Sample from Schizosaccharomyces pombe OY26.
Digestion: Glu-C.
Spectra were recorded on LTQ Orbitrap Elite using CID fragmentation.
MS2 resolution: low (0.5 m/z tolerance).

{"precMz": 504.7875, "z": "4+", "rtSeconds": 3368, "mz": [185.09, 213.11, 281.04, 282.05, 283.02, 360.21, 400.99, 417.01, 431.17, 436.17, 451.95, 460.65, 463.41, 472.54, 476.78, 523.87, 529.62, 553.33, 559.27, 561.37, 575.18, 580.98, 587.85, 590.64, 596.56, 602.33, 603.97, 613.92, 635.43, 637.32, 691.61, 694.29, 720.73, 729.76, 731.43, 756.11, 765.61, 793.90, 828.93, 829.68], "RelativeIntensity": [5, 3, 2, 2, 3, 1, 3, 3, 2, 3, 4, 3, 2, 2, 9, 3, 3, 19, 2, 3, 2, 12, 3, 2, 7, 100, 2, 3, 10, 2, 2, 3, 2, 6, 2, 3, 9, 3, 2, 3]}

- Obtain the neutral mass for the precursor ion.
  Multiplying (m/z − 1.00728) by 4 gives a neutral mass of 2015.121 Da.

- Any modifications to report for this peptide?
  Yes, as follows: oxidation on M3.

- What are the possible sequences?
  LVM(+15.99)AQANVSRAKAVTALKE
Chance of being right: 0.99

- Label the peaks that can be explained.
  y17+++	602.33
y16+++	553.33
b17+++	580.98
y14++	729.76
y5	561.37
b2	213.11
b5	559.27
b4	431.17
b3	360.21

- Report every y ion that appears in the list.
  y5, y14, y16 and y17.

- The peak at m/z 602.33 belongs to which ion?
  The ion y17+++ accounts for m/z 602.33: the last 17 residues (MAQANVSRAKAVTALKE), charge 3+.

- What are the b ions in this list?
  b2, b3, b4, b5 and b17.

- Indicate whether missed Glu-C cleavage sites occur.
  None were missed.